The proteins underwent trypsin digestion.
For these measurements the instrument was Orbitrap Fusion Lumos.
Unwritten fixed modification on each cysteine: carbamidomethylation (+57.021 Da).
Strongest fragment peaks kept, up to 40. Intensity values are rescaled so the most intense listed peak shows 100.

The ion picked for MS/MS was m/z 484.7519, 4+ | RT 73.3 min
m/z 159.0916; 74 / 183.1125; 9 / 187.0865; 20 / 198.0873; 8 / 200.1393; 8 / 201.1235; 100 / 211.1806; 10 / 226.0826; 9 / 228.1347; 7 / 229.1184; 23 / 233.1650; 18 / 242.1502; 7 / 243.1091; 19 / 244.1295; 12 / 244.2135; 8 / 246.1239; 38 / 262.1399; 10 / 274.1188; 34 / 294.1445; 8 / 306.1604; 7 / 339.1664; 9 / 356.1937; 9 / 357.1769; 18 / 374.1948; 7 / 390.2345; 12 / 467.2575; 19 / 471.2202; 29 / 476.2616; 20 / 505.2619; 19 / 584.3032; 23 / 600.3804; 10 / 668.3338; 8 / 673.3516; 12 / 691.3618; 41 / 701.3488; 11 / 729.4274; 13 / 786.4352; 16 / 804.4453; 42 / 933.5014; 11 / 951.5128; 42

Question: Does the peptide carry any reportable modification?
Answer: None to report.

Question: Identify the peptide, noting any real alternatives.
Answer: DLQNLQSWFISVDKDK
How sure: confident

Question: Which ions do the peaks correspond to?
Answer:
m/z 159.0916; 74 [imm W] / 183.1125; 9 [?] / 187.0865; 20 [?] / 198.0873; 8 [?] / 200.1393; 8 [int(NL-CO)] / 201.1235; 100 [a2+] / 211.1806; 10 [?] / 226.0826; 9 [?] / 228.1347; 7 [int(NL)] / 229.1184; 23 [b2+] / 233.1650; 18 [?] / 242.1502; 7 [int(LQ)] / 243.1091; 19 [int(QN)] / 244.1295; 12 [y2-H2O+] / 244.2135; 8 [?] / 246.1239; 38 [int(SW-CO)] / 262.1399; 10 [y2+] / 274.1188; 34 [int(SW)] / 294.1445; 8 [?] / 306.1604; 7 [?] / 339.1664; 9 [b3-H2O+] / 356.1937; 9 [int(LQN)] / 357.1769; 18 [b3+] / 374.1948; 7 [?] / 390.2345; 12 [y3+] / 467.2575; 19 [y8-H2O++] / 471.2202; 29 [b4+] / 476.2616; 20 [y8++] / 505.2619; 19 [y4+] / 584.3032; 23 [b5+] / 600.3804; 10 [?] / 668.3338; 8 [y11-NH3++] / 673.3516; 12 [y6-H2O+] / 691.3618; 41 [y6+] / 701.3488; 11 [?] / 729.4274; 13 [?] / 786.4352; 16 [y7-H2O+] / 804.4453; 42 [y7+] / 933.5014; 11 [y8-H2O+] / 951.5128; 42 [y8+]